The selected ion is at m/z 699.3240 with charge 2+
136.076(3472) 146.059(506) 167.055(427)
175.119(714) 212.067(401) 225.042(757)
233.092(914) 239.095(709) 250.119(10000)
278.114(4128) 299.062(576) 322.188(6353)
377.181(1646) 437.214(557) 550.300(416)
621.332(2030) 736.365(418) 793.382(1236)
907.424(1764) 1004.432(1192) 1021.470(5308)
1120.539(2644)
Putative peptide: NYVNNGDALDFR (prob. 0.99)
Share of listed intensity explained: 91%
Bonds covered: 10 of 11
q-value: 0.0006
Source protein: Merozoite surface protein MSA180 (PF3D7_1014100, Q8IJQ4)
Taxon: Plasmodium falciparum
Precursor neutral mass: 1396.633 Da
Stretches of unproven order: N1-Y2
Peak labels: {"imm(Y)": 136.076, "y1": 175.119, "a2": 250.119, "b2": 278.114, "y2": 322.188, "b3": 377.181, "y3": 437.214, "y4": 550.300, "y5": 621.332, "y6": 736.365, "y7": 793.382, "y8": 907.424, "y9-NH3": 1004.432, "y9": 1021.470, "y10": 1120.539}

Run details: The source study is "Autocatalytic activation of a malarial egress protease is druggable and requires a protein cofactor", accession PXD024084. Taxon: Plasmodium falciparum 3D7. Sample conditions: material: schizonts (in human erythrocytes); extract: anti-HA immunoprecipitate, SDS-PAGE gel band; fraction: gel band I. Peptides were produced with trypsin as the protease. Data were collected with HCD fragmentation on Orbitrap Fusion Lumos.